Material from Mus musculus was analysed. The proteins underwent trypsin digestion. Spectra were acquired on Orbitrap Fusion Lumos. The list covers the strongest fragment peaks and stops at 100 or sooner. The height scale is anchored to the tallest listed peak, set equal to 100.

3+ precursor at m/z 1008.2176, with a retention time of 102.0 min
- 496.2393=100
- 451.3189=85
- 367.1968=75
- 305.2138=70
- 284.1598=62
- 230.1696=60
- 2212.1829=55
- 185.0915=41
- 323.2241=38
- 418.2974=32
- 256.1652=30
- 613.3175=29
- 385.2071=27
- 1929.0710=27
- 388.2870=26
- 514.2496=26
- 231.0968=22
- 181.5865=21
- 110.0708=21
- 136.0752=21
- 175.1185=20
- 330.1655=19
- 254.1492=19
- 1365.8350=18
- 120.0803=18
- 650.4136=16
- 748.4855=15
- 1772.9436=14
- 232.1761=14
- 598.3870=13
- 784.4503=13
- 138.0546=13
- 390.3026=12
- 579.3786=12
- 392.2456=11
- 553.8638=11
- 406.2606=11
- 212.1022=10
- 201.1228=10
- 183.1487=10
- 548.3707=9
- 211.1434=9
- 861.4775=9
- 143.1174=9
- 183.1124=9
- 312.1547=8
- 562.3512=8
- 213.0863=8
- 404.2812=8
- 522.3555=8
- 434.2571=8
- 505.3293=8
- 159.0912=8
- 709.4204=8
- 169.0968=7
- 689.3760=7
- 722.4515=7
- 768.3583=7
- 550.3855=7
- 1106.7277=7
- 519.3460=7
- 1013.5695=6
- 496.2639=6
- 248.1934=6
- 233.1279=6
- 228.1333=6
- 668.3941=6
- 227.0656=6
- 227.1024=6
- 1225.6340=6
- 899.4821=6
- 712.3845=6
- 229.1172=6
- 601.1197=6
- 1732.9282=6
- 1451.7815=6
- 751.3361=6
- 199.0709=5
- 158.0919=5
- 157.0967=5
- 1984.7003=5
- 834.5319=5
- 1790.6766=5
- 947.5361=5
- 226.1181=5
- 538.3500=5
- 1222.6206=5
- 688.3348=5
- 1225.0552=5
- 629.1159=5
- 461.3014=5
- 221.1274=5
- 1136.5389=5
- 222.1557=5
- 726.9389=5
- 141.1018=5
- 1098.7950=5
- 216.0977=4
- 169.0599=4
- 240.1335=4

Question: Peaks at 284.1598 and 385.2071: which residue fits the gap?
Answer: A gap of 101.0473 fits threonine (T), residue mass 101.0477.

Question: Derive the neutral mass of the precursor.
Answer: 3021.631 Da. Working: subtract the proton mass 1.00728 from the m/z, then multiply by 3.

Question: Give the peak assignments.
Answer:
- 451.3189: y1 +K(tmtpro)
- 579.3786: y2 +Q
- 650.4136: y3 +A
- 834.5319: y5 +LA
- 1929.0710: y16
- 2212.1829: y19 +PAD
- 185.0915: b2 +(ac)-AA
- 284.1598: b3 +V
- 385.2071: b4 +T
- 514.2496: b5 +E
- 613.3175: b6 +V
- 712.3845: b7 +V
- 1222.6206: b13
- 562.3512: y2-NH3
- 367.1968: b4-H2O
- 496.2393: b5-H2O
- 157.0967: a2
- 256.1652: a3
- 141.1018: internal-PA-CO
- 169.0968: internal-PA
- 183.1124: internal-VT-H2O
- 183.1487: internal-PL-CO
- 201.1228: internal-VT
- 211.1434: internal-PL
- 213.0863: internal-TE-H2O
- 229.1172: internal-EV
- 231.0968: internal-TE
- 312.1547: internal-VTE-H2O
- 330.1655: internal-VTE
- 305.2138: intact tag

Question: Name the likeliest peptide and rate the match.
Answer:
1) (ac)-AAVTEVVVPADGAEARPLAAEELAAQK(tmtpro) (0.99)

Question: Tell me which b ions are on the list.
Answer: b2, b3, b4, b5, b6, b7 and b13.

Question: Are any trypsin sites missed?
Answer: It has none.

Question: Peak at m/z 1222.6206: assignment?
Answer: The peak at m/z 1222.6206 is assigned to b13, which represents the first 13 residues (AAVTEVVVPADGA), charge 1+.